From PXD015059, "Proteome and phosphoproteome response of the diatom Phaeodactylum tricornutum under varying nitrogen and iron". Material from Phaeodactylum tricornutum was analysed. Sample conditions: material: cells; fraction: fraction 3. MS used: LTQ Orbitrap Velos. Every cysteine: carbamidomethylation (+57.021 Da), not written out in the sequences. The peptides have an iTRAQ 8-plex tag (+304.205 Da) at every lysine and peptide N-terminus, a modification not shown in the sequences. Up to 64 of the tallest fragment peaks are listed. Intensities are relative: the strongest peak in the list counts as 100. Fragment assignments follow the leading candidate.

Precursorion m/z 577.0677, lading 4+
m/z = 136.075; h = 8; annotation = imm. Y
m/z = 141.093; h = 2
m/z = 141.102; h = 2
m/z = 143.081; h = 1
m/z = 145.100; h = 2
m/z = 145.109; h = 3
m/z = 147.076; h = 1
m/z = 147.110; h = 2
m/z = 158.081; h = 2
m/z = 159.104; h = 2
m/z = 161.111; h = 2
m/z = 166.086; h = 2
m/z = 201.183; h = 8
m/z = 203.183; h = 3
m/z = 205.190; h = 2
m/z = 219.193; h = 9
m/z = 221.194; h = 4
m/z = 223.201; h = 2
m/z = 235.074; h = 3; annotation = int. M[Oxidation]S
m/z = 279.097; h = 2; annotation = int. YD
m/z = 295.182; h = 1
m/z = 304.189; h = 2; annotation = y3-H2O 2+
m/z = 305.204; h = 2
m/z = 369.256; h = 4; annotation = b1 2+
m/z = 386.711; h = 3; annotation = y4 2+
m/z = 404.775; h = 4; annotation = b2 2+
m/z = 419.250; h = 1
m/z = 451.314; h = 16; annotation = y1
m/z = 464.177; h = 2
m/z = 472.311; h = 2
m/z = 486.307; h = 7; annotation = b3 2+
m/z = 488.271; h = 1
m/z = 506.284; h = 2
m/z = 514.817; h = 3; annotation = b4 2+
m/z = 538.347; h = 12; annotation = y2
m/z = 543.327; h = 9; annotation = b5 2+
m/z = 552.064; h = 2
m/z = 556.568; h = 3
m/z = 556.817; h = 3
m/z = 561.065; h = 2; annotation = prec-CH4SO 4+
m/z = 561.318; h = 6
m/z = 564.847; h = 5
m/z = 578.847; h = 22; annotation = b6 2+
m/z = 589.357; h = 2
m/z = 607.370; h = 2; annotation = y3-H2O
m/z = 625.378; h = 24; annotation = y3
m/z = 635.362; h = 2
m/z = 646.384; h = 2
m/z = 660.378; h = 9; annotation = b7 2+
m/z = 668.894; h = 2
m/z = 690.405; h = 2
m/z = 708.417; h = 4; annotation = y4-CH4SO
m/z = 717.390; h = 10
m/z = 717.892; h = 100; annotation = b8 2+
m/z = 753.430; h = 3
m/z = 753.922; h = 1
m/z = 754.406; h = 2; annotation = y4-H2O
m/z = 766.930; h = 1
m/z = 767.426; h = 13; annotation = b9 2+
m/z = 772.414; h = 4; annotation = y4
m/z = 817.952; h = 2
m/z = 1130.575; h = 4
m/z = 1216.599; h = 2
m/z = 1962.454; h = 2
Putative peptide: KAYGGAYDVM[Oxidation]SSK 0.99
Mods: oxidation on M10 | Monoisotopic mass: 2304.2552 Da | Precursor mass error: -5.8 ppm | Explained intensity: 69% | Backbone bonds with an ion: 12 of 12 | Residues whose order the peaks leave open: none